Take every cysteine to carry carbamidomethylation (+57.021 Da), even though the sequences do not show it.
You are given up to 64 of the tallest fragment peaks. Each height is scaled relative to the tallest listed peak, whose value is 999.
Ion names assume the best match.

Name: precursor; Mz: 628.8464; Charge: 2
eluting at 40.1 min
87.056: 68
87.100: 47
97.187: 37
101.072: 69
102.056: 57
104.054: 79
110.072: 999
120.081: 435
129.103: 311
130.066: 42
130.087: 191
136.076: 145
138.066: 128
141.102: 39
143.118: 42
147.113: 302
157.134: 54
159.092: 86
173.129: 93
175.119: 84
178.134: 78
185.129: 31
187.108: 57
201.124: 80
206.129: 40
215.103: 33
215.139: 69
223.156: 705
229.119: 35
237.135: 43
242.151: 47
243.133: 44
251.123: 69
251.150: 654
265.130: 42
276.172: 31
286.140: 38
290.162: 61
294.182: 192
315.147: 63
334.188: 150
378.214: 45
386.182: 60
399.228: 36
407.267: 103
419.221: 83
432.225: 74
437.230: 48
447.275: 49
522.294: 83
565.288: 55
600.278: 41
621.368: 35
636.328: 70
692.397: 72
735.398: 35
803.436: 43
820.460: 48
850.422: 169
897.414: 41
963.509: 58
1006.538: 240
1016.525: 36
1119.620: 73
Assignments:
110.072 immonium H
223.156 a2
251.150 b2
120.081 immonium F
129.103 y1-H2O
147.113 y1
1006.538 y8
294.182 y2
130.087 y1-NH3
850.422 b7
407.267 y3
159.092 immonium W
419.221 b3-H2O
522.294 y4
201.124 internal-DL-CO
1119.620 y9
692.397 y6
636.328 b5
101.072 immonium Q
315.147 internal-WQ
386.182 internal-WQA
963.509 b8
187.108 internal-VD-CO
565.288 b4
820.460 y7
437.230 b3
803.436 y7-NH3
286.140 internal-AVD
399.228 internal-AVDL
735.398 b6
229.119 internal-DL
621.368 y5
215.103 internal-VD
276.172 y2-H2O
First choice: HLWQAVDLFK - 0.99
Modifications: none | Molecular formula: C61H89N15O14 | Monoisotopic mass: 1255.6713 Da | Mass error: +5.5 ppm | Bonds covered: 9 of 9 | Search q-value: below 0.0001 | From protein: Juvenile hormone binding protein (Q94607)

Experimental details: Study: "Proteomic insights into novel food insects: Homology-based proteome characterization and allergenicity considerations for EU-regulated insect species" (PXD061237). Peptides were produced with trypsin as the protease. Data were collected on Q Exactive HF.